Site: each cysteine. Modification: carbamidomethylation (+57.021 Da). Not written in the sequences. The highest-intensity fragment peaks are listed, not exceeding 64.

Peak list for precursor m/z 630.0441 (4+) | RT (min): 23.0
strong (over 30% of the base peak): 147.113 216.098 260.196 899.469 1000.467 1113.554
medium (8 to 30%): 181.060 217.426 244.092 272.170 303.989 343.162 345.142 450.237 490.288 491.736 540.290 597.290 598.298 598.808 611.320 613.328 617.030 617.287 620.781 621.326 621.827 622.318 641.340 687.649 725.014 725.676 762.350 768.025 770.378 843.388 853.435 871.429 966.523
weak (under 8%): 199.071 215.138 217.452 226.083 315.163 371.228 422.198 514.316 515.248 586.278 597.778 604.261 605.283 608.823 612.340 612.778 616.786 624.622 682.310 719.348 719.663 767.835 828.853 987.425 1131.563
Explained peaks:
| m/z | ion |
|---|---|
| 147.113 | y1 |
| 540.290 | y4 |
| 611.320 | y5 |
| 853.435 | y7 |
| 966.523 | y8 |
| 725.014 | y18³⁺ |
| 768.025 | y19³⁺ |
| 216.098 | b2 |
| 345.142 | b3 |
| 199.071 | b2-NH3 |
Peptide candidates:
* SQEIDNHQHEM[+15.9949]SVLQNAHQQK: 90%
PTMs: oxidation on M11
Share of listed intensity explained: 17%
Cleavages seen: 7 of 20
Order not shown by the fragments: S1-Q2, I4-V13, Q15-N16, H18-Q20

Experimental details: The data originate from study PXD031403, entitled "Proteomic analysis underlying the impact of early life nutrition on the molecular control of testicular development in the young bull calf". Species of origin: Bos taurus. Conditions of this sample: material: testes parenchyma. Digestion of the proteins employed trypsin. Tandem mass spectra were obtained on Q Exactive by means of HCD fragmentation.